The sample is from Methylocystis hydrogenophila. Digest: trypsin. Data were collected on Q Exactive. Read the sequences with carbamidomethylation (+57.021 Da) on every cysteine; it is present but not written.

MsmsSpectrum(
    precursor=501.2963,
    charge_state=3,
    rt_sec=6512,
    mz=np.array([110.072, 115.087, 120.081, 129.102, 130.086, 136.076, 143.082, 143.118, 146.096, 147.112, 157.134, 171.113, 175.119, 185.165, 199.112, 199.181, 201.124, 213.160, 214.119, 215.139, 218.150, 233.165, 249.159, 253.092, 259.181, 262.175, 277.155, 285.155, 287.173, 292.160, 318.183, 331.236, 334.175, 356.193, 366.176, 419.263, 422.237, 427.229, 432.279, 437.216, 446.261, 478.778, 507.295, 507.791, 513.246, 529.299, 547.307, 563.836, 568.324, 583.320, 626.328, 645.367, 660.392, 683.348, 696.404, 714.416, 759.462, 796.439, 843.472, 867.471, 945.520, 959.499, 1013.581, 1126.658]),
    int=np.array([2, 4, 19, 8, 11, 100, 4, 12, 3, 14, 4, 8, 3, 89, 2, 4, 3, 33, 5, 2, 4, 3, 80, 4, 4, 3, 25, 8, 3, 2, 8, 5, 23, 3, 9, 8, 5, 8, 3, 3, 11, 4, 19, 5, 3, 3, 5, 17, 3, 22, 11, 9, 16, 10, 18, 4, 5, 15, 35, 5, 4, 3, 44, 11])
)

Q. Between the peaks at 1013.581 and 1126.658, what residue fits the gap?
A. The step is 113.077; leucine or isoleucine (L/I) has residue mass 113.084 and matches it.

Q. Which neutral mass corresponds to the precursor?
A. Neutral mass: 1500.867 Da; formula: (m/z − 1.00728) × 3.

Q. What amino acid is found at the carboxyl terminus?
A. It is lysine (K).

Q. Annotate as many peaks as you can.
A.
* 147.112 = y1
* 218.150 = y2
* 331.236 = y3
* 446.261 = y4
* 583.320 = y5
* 292.160 = y5++
* 696.404 = y6
* 843.472 = y7
* 422.237 = y7++
* 478.778 = y8++
* 1013.581 = y9
* 507.295 = y9++
* 1126.658 = y10
* 563.836 = y10++
* 645.367 = y11++
* 213.160 = b2
* 129.102 = y1-H2O
* 130.086 = y1-NH3
* 201.124 = y2-NH3
* 185.165 = a2
* 143.118 = LG-CO internal
* 171.113 = LG internal
* 249.159 = LY-CO internal
* 253.092 = HD internal
* 277.155 = LY internal
* 318.183 = GLF internal
* 334.175 = YLG internal
* 366.176 = LHD internal
* 437.216 = HDIA internal
* 513.246 = FLHD internal
* 110.072 = immonium H
* 120.081 = immonium F
* 136.076 = immonium Y

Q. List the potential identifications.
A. VLYLGLFLHDIAK, 0.99

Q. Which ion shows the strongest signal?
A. The ion at m/z 136.076 is immonium Y, corresponding to the immonium ion of tyrosine.